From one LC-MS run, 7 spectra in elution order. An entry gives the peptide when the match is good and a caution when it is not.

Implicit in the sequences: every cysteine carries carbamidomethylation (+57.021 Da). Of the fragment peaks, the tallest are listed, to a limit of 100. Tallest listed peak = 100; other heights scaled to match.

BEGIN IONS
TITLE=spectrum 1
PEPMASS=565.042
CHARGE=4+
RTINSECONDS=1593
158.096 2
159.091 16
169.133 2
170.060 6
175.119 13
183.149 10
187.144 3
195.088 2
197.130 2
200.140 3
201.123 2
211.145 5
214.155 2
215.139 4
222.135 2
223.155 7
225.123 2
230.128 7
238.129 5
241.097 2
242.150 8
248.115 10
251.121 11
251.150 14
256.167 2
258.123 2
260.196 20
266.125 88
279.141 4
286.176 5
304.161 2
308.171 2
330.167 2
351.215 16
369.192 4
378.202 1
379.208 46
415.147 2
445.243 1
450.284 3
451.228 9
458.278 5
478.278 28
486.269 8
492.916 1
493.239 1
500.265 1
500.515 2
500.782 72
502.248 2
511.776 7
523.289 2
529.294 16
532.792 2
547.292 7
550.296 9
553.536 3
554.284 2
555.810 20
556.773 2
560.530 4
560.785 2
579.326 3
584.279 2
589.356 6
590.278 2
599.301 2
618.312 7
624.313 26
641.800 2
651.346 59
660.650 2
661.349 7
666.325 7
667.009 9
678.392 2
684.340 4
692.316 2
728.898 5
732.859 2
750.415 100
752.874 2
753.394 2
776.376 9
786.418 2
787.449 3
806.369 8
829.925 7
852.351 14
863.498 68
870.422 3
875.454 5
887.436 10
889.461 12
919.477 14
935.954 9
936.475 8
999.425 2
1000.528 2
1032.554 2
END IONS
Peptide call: WAKPDSDGGRPISHYTVEIK picked at isotope +1 - firm
Elemental formula: C101H154N28O31; Calculated mass: 2255.1335 Da; Matched intensity: 18%
Fragment ions: 159.091 imm W; 230.128 a2; 258.123 b2; 260.196 y2; 286.176 y5-H2O++; 369.192 b3-NH3; 445.243 y7++; 486.269 y13+++; 500.515 y18++++; 502.248 b14+++; 560.530 prec-NH3++++; 560.785 prec-NH3++++ iso1; 584.279 b11++; 589.356 y5; 590.278 b16+++; 624.313 y17+++; 666.325 b18+++; 667.009 y18+++; 684.340 b13++; 728.898 y13++; 752.874 b14++; 786.418 y14++; 829.925 y15++; 887.436 y16++; 889.461 y7; 935.954 y17++

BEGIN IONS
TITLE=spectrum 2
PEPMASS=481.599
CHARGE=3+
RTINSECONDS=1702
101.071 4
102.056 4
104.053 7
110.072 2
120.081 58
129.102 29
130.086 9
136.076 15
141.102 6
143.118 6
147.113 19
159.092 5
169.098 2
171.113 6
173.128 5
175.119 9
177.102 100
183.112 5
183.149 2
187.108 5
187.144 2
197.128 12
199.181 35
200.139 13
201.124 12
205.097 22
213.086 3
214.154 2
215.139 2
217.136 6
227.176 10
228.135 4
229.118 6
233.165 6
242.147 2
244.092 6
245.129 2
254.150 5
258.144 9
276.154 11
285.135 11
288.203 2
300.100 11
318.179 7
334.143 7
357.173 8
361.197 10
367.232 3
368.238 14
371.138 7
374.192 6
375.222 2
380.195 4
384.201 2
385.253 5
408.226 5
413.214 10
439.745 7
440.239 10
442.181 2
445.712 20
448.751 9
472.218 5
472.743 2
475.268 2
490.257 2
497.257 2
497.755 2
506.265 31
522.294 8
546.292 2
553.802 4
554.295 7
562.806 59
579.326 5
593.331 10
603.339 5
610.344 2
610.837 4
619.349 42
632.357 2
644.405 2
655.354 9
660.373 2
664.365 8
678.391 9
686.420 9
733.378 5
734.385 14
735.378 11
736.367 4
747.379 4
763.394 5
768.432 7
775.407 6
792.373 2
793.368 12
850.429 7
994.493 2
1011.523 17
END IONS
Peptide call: GFIIDQLNKHEK picked at isotope +1 - firm
Elemental formula: C65H104N18O19; Calculated mass: 1440.7725 Da; Matched intensity: 61%
Fragment ions: 101.071 imm Q; 102.056 imm E; 110.072 imm H; 120.081 imm F; 129.102 y1-H2O; 130.086 y1-NH3; 147.113 y1; 177.102 a2; 199.181 II-CO internal; 200.139 LN-CO internal; 201.124 ID-CO internal; 205.097 b2; 214.154 QL-CO internal; 227.176 II internal; 228.135 LN internal; 229.118 ID internal; 242.147 QL internal; 244.092 DQ internal; 258.144 y2-H2O; 276.154 y2; 318.179 b3; 413.214 y3; 439.745 y7-H2O++; 440.239 y7-NH3++; 448.751 y7++; 497.257 y8-H2O++; 497.755 y8-NH3++; 506.265 y8++; 546.292 b5; 553.802 y9-H2O++; 554.295 y9-NH3++; 562.806 y9++; 610.344 y10-H2O++; 610.837 y10-NH3++; 619.349 y10++; 655.354 y5; 768.432 y6; 994.493 y8-NH3; 1011.523 y8

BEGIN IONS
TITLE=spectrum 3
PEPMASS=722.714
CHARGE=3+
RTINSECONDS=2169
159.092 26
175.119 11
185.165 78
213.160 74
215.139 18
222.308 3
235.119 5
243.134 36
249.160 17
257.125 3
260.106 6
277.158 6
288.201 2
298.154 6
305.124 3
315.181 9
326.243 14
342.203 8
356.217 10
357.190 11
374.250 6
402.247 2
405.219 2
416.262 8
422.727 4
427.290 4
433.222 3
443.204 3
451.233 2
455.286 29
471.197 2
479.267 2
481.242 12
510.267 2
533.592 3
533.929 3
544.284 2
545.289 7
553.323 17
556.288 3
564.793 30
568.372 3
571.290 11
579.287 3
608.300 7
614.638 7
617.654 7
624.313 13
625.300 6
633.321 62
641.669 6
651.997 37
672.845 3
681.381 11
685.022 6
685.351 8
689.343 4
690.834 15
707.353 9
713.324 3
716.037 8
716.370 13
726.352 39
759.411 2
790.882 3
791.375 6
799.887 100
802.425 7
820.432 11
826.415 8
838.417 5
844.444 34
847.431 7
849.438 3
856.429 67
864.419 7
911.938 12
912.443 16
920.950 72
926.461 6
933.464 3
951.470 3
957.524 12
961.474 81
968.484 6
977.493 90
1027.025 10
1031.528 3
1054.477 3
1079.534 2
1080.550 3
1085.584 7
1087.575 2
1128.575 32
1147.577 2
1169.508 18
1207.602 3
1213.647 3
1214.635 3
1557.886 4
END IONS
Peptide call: LVIEIFADHPGQSGGAAEK(me)GR - fair
Fragment ions: 175.119 y1; 185.165 a2; 213.160 b2; 215.139 IE-CO internal; 235.119 HP internal; 243.134 IE internal; 257.125 GGAA internal; 326.243 b3; 342.203 VIE internal; 356.217 IEI internal; 374.250 y3; 427.290 a4; 455.286 b4; 471.197 FADH internal; 564.793 y12++; 568.372 b5; 624.313 y13-H2O++; 633.321 y13++; 651.997 y19+++; 685.022 y20+++; 685.351 y20+++ iso1; 690.834 y14++; 726.352 y15++; 759.411 y8; 790.882 y16-H2O++; 791.375 y16-NH3++; 799.887 y16++; 847.431 y17-H2O++; 856.429 y17++; 911.938 y18-H2O++; 912.443 y18-NH3++; 920.950 y18++; 968.484 y19-H2O++; 977.493 y19++; 1027.025 y20++; 1031.528 y11; 1128.575 y12

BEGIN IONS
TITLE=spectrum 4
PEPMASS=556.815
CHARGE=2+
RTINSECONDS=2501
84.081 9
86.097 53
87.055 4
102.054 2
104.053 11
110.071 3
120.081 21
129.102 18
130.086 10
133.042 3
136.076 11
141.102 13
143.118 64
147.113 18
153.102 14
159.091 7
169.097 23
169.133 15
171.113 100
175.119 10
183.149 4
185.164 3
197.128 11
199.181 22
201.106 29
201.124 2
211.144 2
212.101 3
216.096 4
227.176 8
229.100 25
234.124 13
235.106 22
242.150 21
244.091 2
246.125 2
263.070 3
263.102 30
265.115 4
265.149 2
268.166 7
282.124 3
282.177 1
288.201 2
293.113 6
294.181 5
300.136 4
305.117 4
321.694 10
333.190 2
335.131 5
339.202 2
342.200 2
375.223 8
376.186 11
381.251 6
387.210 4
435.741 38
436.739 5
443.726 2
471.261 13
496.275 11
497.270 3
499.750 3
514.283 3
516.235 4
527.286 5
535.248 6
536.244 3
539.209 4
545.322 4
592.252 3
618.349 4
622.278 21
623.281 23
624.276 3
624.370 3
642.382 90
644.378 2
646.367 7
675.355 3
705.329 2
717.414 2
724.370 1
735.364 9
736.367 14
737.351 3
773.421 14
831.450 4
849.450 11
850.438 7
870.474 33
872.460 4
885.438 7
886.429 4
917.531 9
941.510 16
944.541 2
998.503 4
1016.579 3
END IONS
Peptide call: AVAPMPGILDK picked at isotope +1 - firm
Elemental formula: C50H86N12O14S; Calculated mass: 1110.6107 Da; Matched intensity: 62%
Fragment ions: 84.081 imm K-NH3; 86.097 imm L/I; 104.053 imm M; 129.102 y1-H2O; 130.086 y1-NH3; 141.102 AP-CO internal; 143.118 a2; 147.113 y1; 153.102 b2-H2O; 169.097 AP internal; 171.113 b2; 199.181 IL-CO internal; 201.106 PM-CO internal; 227.176 IL internal; 229.100 PM internal; 242.150 b3; 268.166 VAP internal; 300.136 APM internal; 321.694 y6++; 339.202 b4; 342.200 ILD internal; 375.223 y3; 381.251 PGIL internal; 435.741 y8++; 471.261 y9++; 496.275 PGILD internal; 624.370 y6-H2O; 642.382 y6; 773.421 y7; 870.474 y8; 941.510 y9

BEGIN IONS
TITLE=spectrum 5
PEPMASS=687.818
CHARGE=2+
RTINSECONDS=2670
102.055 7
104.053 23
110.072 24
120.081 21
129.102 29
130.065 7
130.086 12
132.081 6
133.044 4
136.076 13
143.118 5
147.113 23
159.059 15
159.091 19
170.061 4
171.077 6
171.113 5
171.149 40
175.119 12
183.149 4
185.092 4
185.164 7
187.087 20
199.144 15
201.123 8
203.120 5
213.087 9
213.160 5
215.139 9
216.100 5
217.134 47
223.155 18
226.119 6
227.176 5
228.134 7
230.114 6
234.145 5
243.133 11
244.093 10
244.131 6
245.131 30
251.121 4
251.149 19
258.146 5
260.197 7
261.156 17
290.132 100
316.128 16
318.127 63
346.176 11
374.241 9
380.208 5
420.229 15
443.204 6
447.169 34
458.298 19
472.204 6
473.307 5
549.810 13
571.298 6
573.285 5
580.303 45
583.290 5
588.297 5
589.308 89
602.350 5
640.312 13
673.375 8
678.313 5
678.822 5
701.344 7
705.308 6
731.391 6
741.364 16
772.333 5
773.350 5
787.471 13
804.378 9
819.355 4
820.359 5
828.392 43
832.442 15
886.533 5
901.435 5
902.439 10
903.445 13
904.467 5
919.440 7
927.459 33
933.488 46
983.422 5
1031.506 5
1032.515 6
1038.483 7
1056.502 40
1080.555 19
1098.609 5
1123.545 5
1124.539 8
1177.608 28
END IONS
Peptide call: MWEVSTGYCIK picked at isotope +1 - firm
Elemental formula: C61H92N14O18S2; Calculated mass: 1372.6155 Da; Matched intensity: 35%
Fragment ions: 102.055 imm E; 104.053 imm M; 129.102 y1-H2O; 130.086 y1-NH3; 133.044 imm C(cam); 136.076 imm Y; 147.113 y1; 159.091 imm W; 260.197 y2; 290.132 a2; 318.127 b2; 420.229 y3; 447.169 b3; 583.290 y4; 640.312 y5; 678.313 prec-H2O++; 741.364 y6; 828.392 y7; 927.459 y8; 1038.483 y9-H2O; 1056.502 y9

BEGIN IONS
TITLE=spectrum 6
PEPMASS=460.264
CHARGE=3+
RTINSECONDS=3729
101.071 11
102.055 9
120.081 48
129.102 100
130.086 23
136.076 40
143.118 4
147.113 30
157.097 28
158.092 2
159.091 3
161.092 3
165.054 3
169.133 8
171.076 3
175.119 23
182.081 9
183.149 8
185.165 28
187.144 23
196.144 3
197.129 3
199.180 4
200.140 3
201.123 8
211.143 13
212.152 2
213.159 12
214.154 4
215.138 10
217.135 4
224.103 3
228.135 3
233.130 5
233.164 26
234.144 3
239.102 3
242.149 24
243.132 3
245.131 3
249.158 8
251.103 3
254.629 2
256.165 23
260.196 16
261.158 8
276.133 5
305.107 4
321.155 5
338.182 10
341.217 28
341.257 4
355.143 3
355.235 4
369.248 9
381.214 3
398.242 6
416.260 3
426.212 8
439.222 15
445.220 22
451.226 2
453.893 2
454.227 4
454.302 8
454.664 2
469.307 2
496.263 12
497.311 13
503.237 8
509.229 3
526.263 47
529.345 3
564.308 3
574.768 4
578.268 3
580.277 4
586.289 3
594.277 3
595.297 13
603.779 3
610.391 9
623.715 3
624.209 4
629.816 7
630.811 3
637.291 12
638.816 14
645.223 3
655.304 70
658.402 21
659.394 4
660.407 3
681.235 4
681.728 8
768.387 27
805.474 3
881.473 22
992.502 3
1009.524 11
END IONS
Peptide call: GVVIQILESTYR picked at isotope +1 - firm
Elemental formula: C62H104N16O19; Calculated mass: 1376.7664 Da; Matched intensity: 56%
Fragment ions: 101.071 imm Q; 102.055 imm E; 129.102 a2; 136.076 imm Y; 157.097 b2; 158.092 y1-NH3; 175.119 y1; 185.165 VI-CO internal; 213.159 VI internal; 214.154 IQ-CO internal; 215.138 LE-CO internal; 242.149 IQ internal; 243.132 LE internal; 254.629 y4-H2O++; 256.165 b3; 321.155 y2-NH3; 338.182 y2; 341.217 VIQ internal; 341.257 a4; 355.235 IQI internal; 369.248 b4; 454.302 VIQI internal; 496.263 y8-H2O++; 497.311 b5; 509.229 y4-NH3; 526.263 y4; 610.391 b6; 637.291 y5-H2O; 655.304 y5; 768.387 y6; 881.473 y7; 992.502 y8-NH3; 1009.524 y8

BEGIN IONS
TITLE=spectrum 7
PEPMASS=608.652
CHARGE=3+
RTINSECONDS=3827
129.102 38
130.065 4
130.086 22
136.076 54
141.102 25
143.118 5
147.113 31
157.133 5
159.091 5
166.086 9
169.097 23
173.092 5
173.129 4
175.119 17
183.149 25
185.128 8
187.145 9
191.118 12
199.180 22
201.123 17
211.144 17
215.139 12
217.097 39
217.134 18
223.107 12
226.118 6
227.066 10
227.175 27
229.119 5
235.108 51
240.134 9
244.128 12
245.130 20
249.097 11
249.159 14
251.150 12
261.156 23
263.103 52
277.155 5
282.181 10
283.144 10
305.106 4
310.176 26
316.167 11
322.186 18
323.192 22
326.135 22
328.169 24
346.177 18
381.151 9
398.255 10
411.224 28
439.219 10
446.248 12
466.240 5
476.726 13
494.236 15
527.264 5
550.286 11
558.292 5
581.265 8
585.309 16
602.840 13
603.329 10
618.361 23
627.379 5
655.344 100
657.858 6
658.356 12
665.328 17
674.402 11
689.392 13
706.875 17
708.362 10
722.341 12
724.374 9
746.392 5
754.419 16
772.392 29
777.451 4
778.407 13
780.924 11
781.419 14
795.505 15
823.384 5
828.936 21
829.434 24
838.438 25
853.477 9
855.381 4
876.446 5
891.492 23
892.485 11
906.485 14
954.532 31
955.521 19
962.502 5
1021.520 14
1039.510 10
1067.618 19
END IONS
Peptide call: FDLDQHLTVVPFTYK picked at isotope +1 - firm
Elemental formula: C87H127N19O24; Calculated mass: 1821.9301 Da; Matched intensity: 40%
Fragment ions: 129.102 y1-H2O; 130.086 y1-NH3; 136.076 imm Y; 147.113 y1; 235.108 a2; 263.103 b2; 310.176 y2; 346.177 PFT internal; 381.151 DQH internal; 411.224 y3; 476.726 b8-H2O++; 494.236 LDQH internal; 558.292 y4; 602.840 y10++; 655.344 y5; 657.858 y11-H2O++; 658.356 y11-NH3++; 754.419 y6; 780.924 y13++; 781.419 y13++ iso1; 829.434 y14-H2O++; 838.438 y14++; 853.477 y7; 954.532 y8; 1067.618 y9

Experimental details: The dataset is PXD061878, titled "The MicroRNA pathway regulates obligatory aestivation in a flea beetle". Source organism: Psylliodes chrysocephalus. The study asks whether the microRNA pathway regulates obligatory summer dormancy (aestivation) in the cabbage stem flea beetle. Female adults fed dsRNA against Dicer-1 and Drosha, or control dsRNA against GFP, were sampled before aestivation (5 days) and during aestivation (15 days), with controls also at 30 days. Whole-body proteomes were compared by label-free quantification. Experimental condition: material: whole body, adult females (pool of 4). Peptides were produced with trypsin as the protease. Which instrument and fragmentation? Q Exactive and HCD.